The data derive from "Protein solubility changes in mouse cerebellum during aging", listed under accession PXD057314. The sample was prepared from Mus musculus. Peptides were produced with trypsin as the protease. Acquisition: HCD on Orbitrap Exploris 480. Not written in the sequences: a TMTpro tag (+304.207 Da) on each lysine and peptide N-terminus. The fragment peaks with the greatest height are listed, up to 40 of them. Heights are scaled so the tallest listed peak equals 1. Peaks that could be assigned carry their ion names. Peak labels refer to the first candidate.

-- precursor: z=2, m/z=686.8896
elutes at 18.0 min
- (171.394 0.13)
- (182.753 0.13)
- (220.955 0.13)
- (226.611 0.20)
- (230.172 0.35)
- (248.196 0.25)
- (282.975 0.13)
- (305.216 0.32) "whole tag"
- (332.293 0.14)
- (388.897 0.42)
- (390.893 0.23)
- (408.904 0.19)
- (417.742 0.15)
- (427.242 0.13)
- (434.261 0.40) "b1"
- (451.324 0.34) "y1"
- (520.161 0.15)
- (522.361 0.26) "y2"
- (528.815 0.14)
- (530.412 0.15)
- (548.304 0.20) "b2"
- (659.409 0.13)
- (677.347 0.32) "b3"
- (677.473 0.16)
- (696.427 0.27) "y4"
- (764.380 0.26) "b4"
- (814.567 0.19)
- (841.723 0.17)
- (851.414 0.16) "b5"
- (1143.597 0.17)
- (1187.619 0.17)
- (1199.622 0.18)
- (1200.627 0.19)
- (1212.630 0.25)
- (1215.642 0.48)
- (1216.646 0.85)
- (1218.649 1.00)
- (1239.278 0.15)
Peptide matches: {"ENESSAK": "99%"}
Modified residues: only the fixed ones
Molecular formula: C45[13C]14H99N11[15N]4O21
Monoisotopic mass: 1371.7491 Da
Mass error: +11.3 ppm
Explained intensity: 26%
Cleavages seen: 6 of 6
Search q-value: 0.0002
Protein's organism: Mus musculus
Neutral mass: 1371.765 Da
Order not shown by the fragments: none